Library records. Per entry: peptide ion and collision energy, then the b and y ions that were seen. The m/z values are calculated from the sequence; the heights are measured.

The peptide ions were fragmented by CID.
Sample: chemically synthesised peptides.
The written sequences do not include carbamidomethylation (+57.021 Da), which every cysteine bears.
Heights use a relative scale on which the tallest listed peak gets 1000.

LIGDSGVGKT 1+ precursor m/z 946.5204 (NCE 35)
827.462 1000 = b9; 548.304 999 = y6; 720.352 758 = y8; 642.346 664 = b7; 699.367 266 = b8; 461.272 160 = y5; 663.331 159 = y7; 543.277 129 = b6; 399.224 115 = b4; 404.250 72 = y4
833.436 69 = y9; 305.182 58 = y3; 486.256 40 = b5; 284.197 9 = b3

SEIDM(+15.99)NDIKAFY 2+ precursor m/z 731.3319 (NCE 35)
640.795 1000 = b11++; 641.366 1000 = y5; 567.261 762 = b10++; 1133.514 588 = b10; 528.282 355 = y4; 623.295 307 = y10++; 934.382 292 = b8; 329.150 193 = y2; 1062.477 177 = b9; 1280.583 160 = b11
1132.498 129 = y9; 821.298 107 = b7; 531.742 85 = b9++; 330.166 76 = b3; 870.436 74 = y7; 1017.471 59 = y8; 400.187 54 = y3; 1245.582 46 = y10; 592.228 43 = b5; 217.082 43 = b2
756.393 38 = y6; 706.271 36 = b6; 445.193 29 = b4; 566.753 29 = y9++; 509.239 17 = y8++

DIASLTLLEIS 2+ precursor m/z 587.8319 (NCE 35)
956.530 1000 = b9; 675.392 981 = y6; 574.345 965 = y5; 1069.614 742 = b10; 827.487 642 = b8; 714.403 509 = b7; 500.271 473 = b5; 601.319 415 = b6; 461.261 367 = y4; 348.177 282 = y3
300.155 256 = b3; 229.118 251 = b2; 219.134 226 = y2; 788.476 201 = y7; 387.187 159 = b4; 946.546 148 = y9; 875.508 143 = y8; 1059.630 11 = y10

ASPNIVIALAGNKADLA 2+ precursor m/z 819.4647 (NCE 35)
718.399 1000 = b15++; 774.941 833 = b16++; 766.446 371 = b8; 688.362 271 = y7; 950.567 215 = b10; 695.409 172 = b7; 740.430 171 = y15++; 759.400 157 = y8; 879.530 153 = b9; 1435.790 127 = b15
943.521 101 = y10; 1320.763 86 = b14; 872.484 78 = y9; 1056.605 77 = y11; 1155.673 68 = y12; 631.341 63 = y6; 582.325 53 = b6; 483.256 42 = b5; 1007.588 40 = b11; 1249.726 39 = b13
660.885 37 = b14++; 625.367 29 = b13++; 1121.631 21 = b12; 517.298 15 = y5; 318.166 10 = y3; 1268.757 6 = y13; 389.203 6 = y4; 370.172 5 = b4; 1479.853 2 = y15; 578.340 1 = y12++
691.904 1 = y14++; 1382.800 1 = y14; 256.129 1 = b3; 528.806 1 = y11++